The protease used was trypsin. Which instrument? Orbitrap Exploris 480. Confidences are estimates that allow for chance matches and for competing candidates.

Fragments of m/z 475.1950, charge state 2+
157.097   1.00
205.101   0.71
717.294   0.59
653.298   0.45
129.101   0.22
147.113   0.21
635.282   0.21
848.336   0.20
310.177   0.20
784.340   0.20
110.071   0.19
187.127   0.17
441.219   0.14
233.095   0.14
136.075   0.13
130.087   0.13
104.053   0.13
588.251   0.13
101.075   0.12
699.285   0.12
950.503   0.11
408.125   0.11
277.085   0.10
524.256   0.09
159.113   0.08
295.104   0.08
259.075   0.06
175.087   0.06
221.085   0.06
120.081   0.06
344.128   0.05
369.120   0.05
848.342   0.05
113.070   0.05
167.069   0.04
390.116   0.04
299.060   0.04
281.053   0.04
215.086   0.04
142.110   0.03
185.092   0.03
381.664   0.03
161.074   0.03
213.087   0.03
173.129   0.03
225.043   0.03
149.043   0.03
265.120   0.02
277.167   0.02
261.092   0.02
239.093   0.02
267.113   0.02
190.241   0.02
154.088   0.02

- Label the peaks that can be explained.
  147.113 = y1; 310.177 = y2; 441.219 = y3; 588.251 = y4; 717.294 = y5; 848.336 = y6; 233.095 = b2; 129.101 = y1-H2O; 130.087 = y1-NH3; 524.256 = y4-CH4SO; 653.298 = y5-CH4SO; 699.285 = y5-H2O; 784.340 = y6-CH4SO; 215.086 = b2-H2O; 344.128 = b3-H2O; 205.101 = a2; 259.075 = int(EM[+15.9949]-H2O); 261.092 = int(ME); 277.085 = int(EM[+15.9949]); 390.116 = int(MEM[+15.9949]-H2O); 408.125 = int(MEM[+15.9949]); 104.053 = immonium M; 136.075 = immonium Y

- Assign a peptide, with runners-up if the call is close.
  TMEM[+15.9949]MYK (prob. 0.95)

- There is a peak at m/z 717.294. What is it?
  m/z 717.294 is assigned as y5, that is, the last 5 residues (EMMYK), charge 1+.

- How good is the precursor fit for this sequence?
  The calculated value is m/z 475.1950, and the resulting error is -0.1 ppm.

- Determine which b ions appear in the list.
  b2.